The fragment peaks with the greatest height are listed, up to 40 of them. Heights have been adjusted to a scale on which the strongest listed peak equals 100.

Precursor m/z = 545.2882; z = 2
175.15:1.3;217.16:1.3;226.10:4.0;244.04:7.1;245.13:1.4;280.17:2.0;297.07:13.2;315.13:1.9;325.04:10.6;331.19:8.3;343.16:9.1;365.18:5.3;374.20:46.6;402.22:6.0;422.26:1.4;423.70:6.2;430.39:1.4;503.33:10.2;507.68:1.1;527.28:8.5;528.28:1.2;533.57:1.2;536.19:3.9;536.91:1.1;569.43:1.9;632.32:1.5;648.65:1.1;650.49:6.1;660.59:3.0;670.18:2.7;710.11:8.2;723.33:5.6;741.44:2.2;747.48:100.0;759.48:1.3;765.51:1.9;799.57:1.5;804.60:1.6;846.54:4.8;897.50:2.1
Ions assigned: y(1)+ 175.15, y(3)+ 331.19, y(4)+ 402.22, y(5)+ 503.33, y(6)+ 650.49, y(7)+ 747.48, y(7)++ 374.20, y(8)+ 846.54, y(8)++ 423.70, b(2)+ 244.04, b(3)+ 343.16, y(7)-H2O++ 365.18, b(2)-H2O+ 226.10, b(3)-H2O+ 325.04, b(7)-H2O+ 741.44, b(9)-H2O+ 897.50
Assignment: ENVPFTAGVR
Confidence: confident, 99%
Other candidates: none close
Formula: C48H76N14O15
Monoisotopic mass: 1088.5615 Da
Backbone bonds with an ion: 7 of 9
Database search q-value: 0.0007
From protein: Uncharacterized protein (NWMN_2048, A0A0H3KI18)
Location: 23-32

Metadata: Taxon: Staphylococcus aureus subsp. aureus str. Newman. Sample conditions: strain: Newman; material: cells; medium: chemically defined medium without methionine; treatment: methionine addition after methionine deprivation; dose: 10 mM methionine. The protease used was trypsin. Fragments were measured at unit resolution, so match them within 0.5 m/z.